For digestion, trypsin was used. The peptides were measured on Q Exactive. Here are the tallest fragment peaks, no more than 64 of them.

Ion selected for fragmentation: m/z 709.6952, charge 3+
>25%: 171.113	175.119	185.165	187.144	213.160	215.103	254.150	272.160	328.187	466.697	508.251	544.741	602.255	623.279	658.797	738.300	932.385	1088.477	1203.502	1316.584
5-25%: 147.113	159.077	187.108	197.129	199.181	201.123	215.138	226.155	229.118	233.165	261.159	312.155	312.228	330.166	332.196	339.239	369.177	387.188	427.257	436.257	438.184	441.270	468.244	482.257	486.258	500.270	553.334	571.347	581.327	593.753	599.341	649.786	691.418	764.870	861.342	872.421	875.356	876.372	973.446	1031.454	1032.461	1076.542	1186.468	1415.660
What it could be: {"IGTLDVIVLN[Deamidated]GVGHDDFADR": 0.98}
PTMs: deamidation on N10 | Error: -0.3 ppm | Share of listed intensity explained: 86% | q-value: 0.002 | Neutral mass: 2126.064 Da | Order not fixed by the main ion series: I1-G2, L4-D5, F17-D19
Peak identities: 175.119 -> y1 | 508.251 -> y4 | 623.279 -> y5 | 738.300 -> y6 | 875.356 -> y7 | 438.184 -> y7^2+ | 932.385 -> y8 | 466.697 -> y8^2+ | 1031.454 -> y9 | 1088.477 -> y10 | 544.741 -> y10^2+ | 1203.502 -> y11 | 602.255 -> y11^2+ | 1316.584 -> y12 | 658.797 -> y12^2+ | 1415.660 -> y13 | 764.870 -> y14^2+ | 171.113 -> b2 | 272.160 -> b3 | 500.270 -> b5 | 599.341 -> b6 | 1186.468 -> y11-NH3 | 649.786 -> y12-H2O^2+ | 254.150 -> b3-H2O | 482.257 -> b5-H2O | 581.327 -> b6-H2O | 571.347 -> a6 | 159.077 -> internal GT | 185.165 -> internal VI-CO | 187.108 -> internal DV-CO | 187.144 -> internal TL-CO | 197.129 -> internal TL-H2O | 201.123 -> internal LD-CO | 213.160 -> internal VI | 215.103 -> internal DV | 215.138 -> internal TL | 229.118 -> internal LD | 312.155 -> internal TLD-H2O | 312.228 -> internal VIV | 328.187 -> internal LDV | 330.166 -> internal TLD | 387.188 -> internal GTLD | 427.257 -> internal DVIV | 441.270 -> internal LDVI | 1032.461 -> y9 13C